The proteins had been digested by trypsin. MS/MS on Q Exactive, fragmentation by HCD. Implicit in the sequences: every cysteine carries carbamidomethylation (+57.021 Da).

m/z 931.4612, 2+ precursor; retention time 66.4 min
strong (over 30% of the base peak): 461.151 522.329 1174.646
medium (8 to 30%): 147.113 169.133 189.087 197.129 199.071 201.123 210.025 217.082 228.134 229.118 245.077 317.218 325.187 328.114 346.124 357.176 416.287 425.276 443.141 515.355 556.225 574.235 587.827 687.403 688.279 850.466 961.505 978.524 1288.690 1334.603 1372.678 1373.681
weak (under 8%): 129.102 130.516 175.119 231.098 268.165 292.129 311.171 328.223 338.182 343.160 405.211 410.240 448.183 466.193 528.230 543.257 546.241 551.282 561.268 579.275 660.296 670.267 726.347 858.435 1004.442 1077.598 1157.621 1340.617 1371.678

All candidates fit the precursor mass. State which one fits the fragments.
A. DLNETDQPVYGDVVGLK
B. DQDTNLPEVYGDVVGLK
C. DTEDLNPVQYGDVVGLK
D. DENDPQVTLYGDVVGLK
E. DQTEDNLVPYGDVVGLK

Select C (DTEDLNPVQYGDVVGLK). Count of matched b and y ions: 11 for A, 7 for B, 16 for C, 7 for D and 6 for E.

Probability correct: 0.99
Assigned peaks: 129.102 is y_1-H2O, 147.113 is y_1, 169.133 is int(PV-CO), 189.087 is a_2, 197.129 is int(PV), 199.071 is b_2-H2O, 201.123 is int(DL-CO), 217.082 is b_2, 228.134 is int(LN), 229.118 is int(DL), 231.098 is int(TE), 245.077 is int(ED), 292.129 is int(QY), 311.171 is int(NPV), 317.218 is y_3, 325.187 is int(LNP), 328.114 is b_3-H2O, 343.160 is int(DLN), 346.124 is b_3, 416.287 is y_4, 443.141 is b_4-H2O, 461.151 is b_4, 515.355 is y_5, 546.241 is a_5, 556.225 is b_5-H2O, 574.235 is b_5, 587.827 is y_11^2+, 660.296 is int(PVQYGD), 670.267 is b_6-H2O, 687.403 is y_7, 688.279 is b_6, 850.466 is y_8, 961.505 is y_9-NH3, 978.524 is y_9, 1077.598 is y_10, 1157.621 is y_11-NH3, 1174.646 is y_11, 1288.690 is y_12